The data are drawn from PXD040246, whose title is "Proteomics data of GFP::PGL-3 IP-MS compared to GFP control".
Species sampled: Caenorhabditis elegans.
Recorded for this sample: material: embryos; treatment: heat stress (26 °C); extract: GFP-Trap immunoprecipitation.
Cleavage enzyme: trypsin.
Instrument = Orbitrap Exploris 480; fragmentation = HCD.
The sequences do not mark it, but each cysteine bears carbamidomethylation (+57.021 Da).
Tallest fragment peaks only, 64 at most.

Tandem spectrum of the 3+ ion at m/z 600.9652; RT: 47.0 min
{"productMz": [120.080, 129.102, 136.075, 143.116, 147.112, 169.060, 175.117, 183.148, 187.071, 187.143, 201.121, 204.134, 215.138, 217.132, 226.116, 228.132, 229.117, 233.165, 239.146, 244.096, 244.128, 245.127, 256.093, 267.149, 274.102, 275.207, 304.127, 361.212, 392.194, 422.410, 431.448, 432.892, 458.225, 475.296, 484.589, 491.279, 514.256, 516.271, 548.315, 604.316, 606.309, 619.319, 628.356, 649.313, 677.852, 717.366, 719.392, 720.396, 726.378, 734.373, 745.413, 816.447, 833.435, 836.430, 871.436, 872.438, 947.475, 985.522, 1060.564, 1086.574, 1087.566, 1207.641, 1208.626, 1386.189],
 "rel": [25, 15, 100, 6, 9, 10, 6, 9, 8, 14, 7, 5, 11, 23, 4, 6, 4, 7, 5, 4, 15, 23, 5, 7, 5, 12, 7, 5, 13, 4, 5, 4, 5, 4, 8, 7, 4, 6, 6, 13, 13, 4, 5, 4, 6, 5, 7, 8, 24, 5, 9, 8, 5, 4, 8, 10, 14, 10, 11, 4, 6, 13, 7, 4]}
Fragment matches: y1 147.112, y2 275.207, y4 491.279, y5 606.309, y6 719.392, y7 833.435, y8 947.475, y9 1060.564, y10 1207.641, y10++ 604.316, y11++ 677.852, y12++ 726.378, y12+++ 484.589, y14++ 836.430, b2 187.071, y1-H2O 129.102, y12-H2O++ 717.366, b2-H2O 169.060, int. LD-CO 201.121, int. PF-CO 217.132, int. IN 228.132, int. LD 229.117, int. DK 244.128, int. PF 245.127, int. PFF 392.194, int. PFFIN 619.319, imm. F 120.080, imm. Y 136.075
Proposed sequence: EGYPFFINNLDTDKK
Chance of being right: 99%
Mods: none; Elemental formula: C83H121N19O26; Theoretical neutral mass: 1799.8730 Da; Mass error: +0.4 ppm; Explained intensity: 64%; Bonds covered: 13 of 14; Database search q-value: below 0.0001; Source protein: UDP-Glucose Glycoprotein glucosylTransferase (uggt-1, Q9GPA0); Location: 417-431